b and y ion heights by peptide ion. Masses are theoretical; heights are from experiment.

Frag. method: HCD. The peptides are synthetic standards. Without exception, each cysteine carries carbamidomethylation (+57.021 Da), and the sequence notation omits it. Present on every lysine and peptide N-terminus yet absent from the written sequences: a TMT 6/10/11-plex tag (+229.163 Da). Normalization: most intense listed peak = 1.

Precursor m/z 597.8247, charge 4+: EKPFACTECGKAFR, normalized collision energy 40
-----
175.119 ... 1.00 (y1)
322.187 ... 0.10 (y2)
358.739 ... 0.63 (b2^2)
359.213 ... 0.48 (b1)
393.224 ... 0.11 (y3)
404.256 ... 0.07 (y5^2)
407.265 ... 0.11 (b3^2)
480.800 ... 0.62 (b4^2)
484.271 ... 0.41 (y6^2)
516.318 ... 0.53 (b5^2)
548.792 ... 0.10 (y7^2)
596.333 ... 0.41 (b6^2)
599.316 ... 0.07 (y8^2)
646.857 ... 0.17 (b7^2)
666.025 ... 0.15 (b11^3)
677.362 ... 0.19 (y13^3)
679.331 ... 0.17 (y9^2)
689.704 ... 0.10 (b12^3)
711.379 ... 0.23 (b8^2)
714.850 ... 0.21 (y10^2)
716.471 ... 0.06 (b2)
738.727 ... 0.31 (b13^3)
788.384 ... 0.15 (y11^2)
836.910 ... 0.59 (y12^2)
967.534 ... 0.12 (y6)
1096.577 ... 0.08 (y7)
1197.625 ... 0.09 (y8)
1357.655 ... 0.11 (y9)
1428.693 ... 0.07 (y10)
1672.814 ... 0.10 (y12)
-----

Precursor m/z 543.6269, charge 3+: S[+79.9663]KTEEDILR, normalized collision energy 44
-----
175.119 ... 1.00 (y1)
288.203 ... 0.11 (y2)
377.717 ... 0.02 (b2^2)
397.169 ... 0.04 (b1)
401.287 ... 0.75 (y3)
492.762 ... 0.03 (b4^2)
516.314 ... 0.14 (y4)
614.797 ... 0.15 (b6^2)
616.856 ... 0.04 (y8^2)
645.357 ... 0.12 (y5)
774.399 ... 0.04 (y6)
875.447 ... 0.06 (y7)
-----

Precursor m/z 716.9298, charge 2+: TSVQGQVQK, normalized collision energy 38
-----
331.218 ... 0.50 (b1)
376.276 ... 1.00 (y1)
418.250 ... 0.70 (b2)
504.334 ... 0.85 (y2)
517.318 ... 0.65 (b3)
603.403 ... 0.45 (y3)
645.377 ... 0.55 (b4)
702.398 ... 0.25 (b5)
731.461 ... 0.15 (y4)
788.483 ... 0.70 (y5)
830.457 ... 0.60 (b6)
916.541 ... 0.45 (y6)
929.525 ... 0.35 (b7)
1015.610 ... 0.15 (y7)
1057.584 ... 0.20 (b8)
1102.642 ... 0.30 (y8)
-----

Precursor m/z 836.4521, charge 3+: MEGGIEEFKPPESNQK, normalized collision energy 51
-----
361.211 ... 0.58 (b1)
376.276 ... 0.51 (y1)
490.253 ... 0.48 (b2)
504.334 ... 0.13 (y2)
547.275 ... 0.37 (b3)
604.296 ... 1.00 (b4)
618.377 ... 0.09 (y3)
705.409 ... 0.14 (y4)
717.380 ... 0.28 (b5)
834.452 ... 0.05 (y5)
846.423 ... 0.35 (b6)
931.505 ... 0.11 (y6)
975.465 ... 0.15 (b7)
1028.557 ... 0.05 (y7)
1122.534 ... 0.04 (b8)
-----

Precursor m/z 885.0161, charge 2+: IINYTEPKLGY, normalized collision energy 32
-----
343.254 ... 0.54 (b1)
456.338 ... 0.31 (b2)
570.381 ... 0.31 (b3)
709.445 ... 0.31 (y4)
733.445 ... 0.15 (b4)
765.968 ... 0.31 (b9^2)
794.479 ... 0.15 (b10^2)
806.497 ... 1.00 (y5)
834.492 ... 0.15 (b5)
935.540 ... 0.23 (y6)
963.535 ... 0.54 (b6)
1036.588 ... 0.23 (y7)
1199.651 ... 0.15 (y8)
1313.694 ... 0.31 (y9)
1426.778 ... 0.31 (y10)
-----

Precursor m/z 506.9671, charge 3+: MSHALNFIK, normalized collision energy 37
-----
293.154 ... 1.00 (b3^2)
328.673 ... 0.46 (b4^2)
361.211 ... 0.06 (b1)
376.276 ... 0.52 (y1)
385.215 ... 0.09 (b5^2)
442.237 ... 0.18 (b6^2)
448.243 ... 0.24 (b2)
489.360 ... 0.34 (y2)
515.771 ... 0.03 (b7^2)
585.302 ... 0.29 (b3)
636.428 ... 0.20 (y3)
656.339 ... 0.17 (b4)
750.471 ... 0.22 (y4)
769.423 ... 0.02 (b5)
863.555 ... 0.05 (y5)
883.466 ... 0.02 (b6)
-----

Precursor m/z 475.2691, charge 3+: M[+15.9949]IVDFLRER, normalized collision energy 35
-----
175.119 ... 0.15 (y1)
230.635 ... 0.01 (y3^2)
287.177 ... 0.02 (y4^2)
304.162 ... 0.04 (y2)
360.711 ... 1.00 (y5^2)
377.206 ... 0.04 (b1)
418.225 ... 0.02 (y6^2)
460.263 ... 0.01 (y3)
467.759 ... 0.03 (y7^2)
490.290 ... 0.05 (b2)
524.301 ... 0.06 (y8^2)
573.347 ... 0.01 (y4)
704.385 ... 0.06 (b4)
720.415 ... 0.02 (y5)
835.442 ... 0.02 (y6)
-----

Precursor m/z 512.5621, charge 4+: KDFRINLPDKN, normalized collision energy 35
-----
351.731 ... 1.00 (b2^2)
411.589 ... 0.33 (b6^3)
449.283 ... 0.33 (b7^3)
490.319 ... 0.83 (y2)
519.977 ... 1.00 (b9^3)
605.346 ... 0.33 (y3)
616.879 ... 0.33 (b6^2)
673.393 ... 0.83 (y9^2)
702.398 ... 1.00 (y4)
779.461 ... 0.17 (b9^2)
-----

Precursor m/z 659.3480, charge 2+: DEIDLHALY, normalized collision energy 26
-----
295.165 ... 0.01 (y2)
476.750 ... 0.66 (b6^2)
503.261 ... 0.04 (y4)
512.269 ... 1.00 (b7^2)
568.811 ... 0.33 (b8^2)
616.345 ... 0.04 (y5)
702.351 ... 0.18 (b4)
815.435 ... 0.19 (b5)
952.494 ... 0.02 (b6)
-----

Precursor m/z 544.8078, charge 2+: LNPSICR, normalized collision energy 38
-----
175.119 ... 0.83 (y1)
335.150 ... 0.12 (y2)
343.254 ... 0.64 (b1)
448.234 ... 0.07 (y3)
457.297 ... 1.00 (b2)
535.266 ... 0.05 (y4)
554.350 ... 0.06 (b3)
632.318 ... 0.58 (y5)
641.382 ... 0.63 (b4)
746.361 ... 0.50 (y6)
754.466 ... 0.38 (b5)
914.497 ... 0.15 (b6)
-----